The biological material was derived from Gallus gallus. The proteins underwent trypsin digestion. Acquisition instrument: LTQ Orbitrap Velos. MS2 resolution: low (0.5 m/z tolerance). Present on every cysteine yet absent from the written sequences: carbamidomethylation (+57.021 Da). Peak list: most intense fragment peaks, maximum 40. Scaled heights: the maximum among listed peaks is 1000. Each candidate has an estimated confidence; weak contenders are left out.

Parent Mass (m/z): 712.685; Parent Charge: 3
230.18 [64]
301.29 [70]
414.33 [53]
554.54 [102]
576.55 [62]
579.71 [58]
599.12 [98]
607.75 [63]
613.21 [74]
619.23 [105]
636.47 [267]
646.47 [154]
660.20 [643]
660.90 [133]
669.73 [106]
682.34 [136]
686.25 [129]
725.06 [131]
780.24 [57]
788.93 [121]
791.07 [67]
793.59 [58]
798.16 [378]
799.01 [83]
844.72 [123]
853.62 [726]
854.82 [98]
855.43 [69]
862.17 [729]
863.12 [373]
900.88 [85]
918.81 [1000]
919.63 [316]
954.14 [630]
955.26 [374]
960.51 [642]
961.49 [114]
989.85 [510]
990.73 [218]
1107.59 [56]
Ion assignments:
ion	m/z
b3	230.18
b4	301.29
b5	414.33
y11++	554.54
b12++	607.75
y6 or y12++	619.23
y18+++	636.47
y19+++	660.20
y13++	669.73
y15-H2O++	788.93
y8	793.59
y15++	798.16
y16++	862.17
y17++	918.81
y18++	954.14
y19++	989.85
y11	1107.59
Match: SAAAIQEQTEGKESSGKSEAK
Confidence: confident, 99%
Mods: none
Calculated monoisotopic mass: 2135.0342 Da
Backbone bonds with an ion: 9 of 20
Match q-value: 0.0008
From protein: Guanine nucleotide-binding protein-like 3 (GNL3, F1NLK0)
Taxon: Gallus gallus
Neutral mass: 2135.033 Da